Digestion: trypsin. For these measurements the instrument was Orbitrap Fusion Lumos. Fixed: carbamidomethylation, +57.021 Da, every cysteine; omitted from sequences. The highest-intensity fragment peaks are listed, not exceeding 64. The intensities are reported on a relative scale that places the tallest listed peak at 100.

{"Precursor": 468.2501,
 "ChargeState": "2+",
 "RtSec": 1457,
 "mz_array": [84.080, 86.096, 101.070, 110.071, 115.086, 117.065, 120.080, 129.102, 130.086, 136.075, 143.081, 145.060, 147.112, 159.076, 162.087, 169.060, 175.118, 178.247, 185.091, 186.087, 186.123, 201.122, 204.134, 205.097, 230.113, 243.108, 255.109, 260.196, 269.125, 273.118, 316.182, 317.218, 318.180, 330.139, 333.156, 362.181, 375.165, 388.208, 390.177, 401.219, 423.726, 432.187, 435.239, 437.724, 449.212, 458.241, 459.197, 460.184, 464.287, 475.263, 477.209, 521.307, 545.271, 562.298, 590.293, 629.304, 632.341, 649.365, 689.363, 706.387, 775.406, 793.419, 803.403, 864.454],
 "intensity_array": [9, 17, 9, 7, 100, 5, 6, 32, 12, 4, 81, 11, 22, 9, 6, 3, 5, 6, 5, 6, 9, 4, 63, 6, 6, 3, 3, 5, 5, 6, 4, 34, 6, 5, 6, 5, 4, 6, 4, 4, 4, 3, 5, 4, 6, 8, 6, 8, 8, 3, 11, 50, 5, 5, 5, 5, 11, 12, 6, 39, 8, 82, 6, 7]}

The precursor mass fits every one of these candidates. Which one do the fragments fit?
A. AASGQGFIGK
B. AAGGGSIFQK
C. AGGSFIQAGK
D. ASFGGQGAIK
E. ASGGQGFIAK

A (AASGQGFIGK).

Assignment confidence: confident, 99%
Explained peaks:
mz,ion
115.086,a2
793.419,y8
143.081,b2
204.134,y2
521.307,y5
706.387,y7
317.218,y3
129.102,y1-H2O
147.112,y1
86.096,immonium L/I
130.086,y1-NH3
649.365,y6
632.341,y6-NH3
145.060,int SG
159.076,int AS
186.123,y2-H2O
84.080,immonium K-NH3
101.070,immonium Q
464.287,y4
775.406,y8-H2O
864.454,y9
186.087,int GQ
230.113,b3
318.180,int GFI
120.080,immonium F
205.097,int GF
388.208,y8-H2O++
689.363,y7-NH3
333.156,int QGF
273.118,int SGQ
269.125,b4-H2O
117.065,int SG-CO
330.139,int SGQG
390.177,int GQGF
423.726,y9-H2O++
243.108,int GQG
255.109,int SGQ-H2O